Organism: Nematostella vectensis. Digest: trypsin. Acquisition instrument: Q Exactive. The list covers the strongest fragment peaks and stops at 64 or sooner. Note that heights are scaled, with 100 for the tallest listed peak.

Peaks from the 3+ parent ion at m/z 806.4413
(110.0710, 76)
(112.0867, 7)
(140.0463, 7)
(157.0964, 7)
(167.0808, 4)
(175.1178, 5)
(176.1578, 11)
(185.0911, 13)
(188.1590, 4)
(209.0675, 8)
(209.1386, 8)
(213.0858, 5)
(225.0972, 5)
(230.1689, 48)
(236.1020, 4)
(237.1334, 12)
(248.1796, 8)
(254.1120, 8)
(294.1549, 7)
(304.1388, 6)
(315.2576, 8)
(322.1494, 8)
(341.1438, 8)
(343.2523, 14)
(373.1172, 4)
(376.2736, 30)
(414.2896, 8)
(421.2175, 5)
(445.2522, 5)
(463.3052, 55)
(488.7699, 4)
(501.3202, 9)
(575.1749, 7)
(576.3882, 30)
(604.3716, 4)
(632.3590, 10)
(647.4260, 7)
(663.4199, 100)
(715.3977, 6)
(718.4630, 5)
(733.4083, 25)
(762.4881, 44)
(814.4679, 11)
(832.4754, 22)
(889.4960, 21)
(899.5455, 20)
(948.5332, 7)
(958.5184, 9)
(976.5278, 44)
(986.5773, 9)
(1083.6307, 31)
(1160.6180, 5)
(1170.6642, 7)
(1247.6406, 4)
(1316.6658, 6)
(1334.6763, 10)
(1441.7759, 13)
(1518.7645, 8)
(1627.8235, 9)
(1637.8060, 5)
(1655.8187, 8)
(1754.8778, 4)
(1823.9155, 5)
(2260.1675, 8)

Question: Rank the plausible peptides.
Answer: (tmt)-LASMTVGSPSSSPSHVSLSK(tmt) (confidence 99%)

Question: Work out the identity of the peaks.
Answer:
110.0710 immonium H
157.0964 int(VG)
167.0808 int(SP-H2O)
185.0911 int(SP)
209.1386 int(HV-CO)
225.0972 int(SH)
230.1689 intact tag
237.1334 int(HV)
304.1388 int(PSH-H2O)
315.2576 a1
322.1494 int(PSH)
343.2523 b1
376.2736 y1
414.2896 b2
421.2175 int(PSHV)
463.3052 y2
501.3202 b3
576.3882 y3
632.3590 b4
663.4199 y4
715.3977 b5-H2O
733.4083 b5
762.4881 y5
814.4679 b6-H2O
832.4754 b6
889.4960 b7
899.5455 y6
948.5332 a8
958.5184 b8-H2O
976.5278 b8
986.5773 y7
1083.6307 y8
1160.6180 b10
1170.6642 y9
1247.6406 b11
1316.6658 b12-H2O
1334.6763 b12
1441.7759 y12
1518.7645 b14
1627.8235 a15
1637.8060 b15-H2O
1655.8187 b15
1754.8778 b16
1823.9155 b17-H2O

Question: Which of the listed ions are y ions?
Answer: y1, y2, y3, y4, y5, y6, y7, y8, y9 and y12.

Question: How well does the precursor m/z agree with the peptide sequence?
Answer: Theoretical m/z 806.4419; mass error -0.7 ppm.

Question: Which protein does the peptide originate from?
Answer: Septin (NEMVEDRAFT_v1g172695, A7SP25), residues 290 to 309.

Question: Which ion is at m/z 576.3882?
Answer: m/z 576.3882 is due to y3, that is, the last 3 residues (LSK), charge 1+.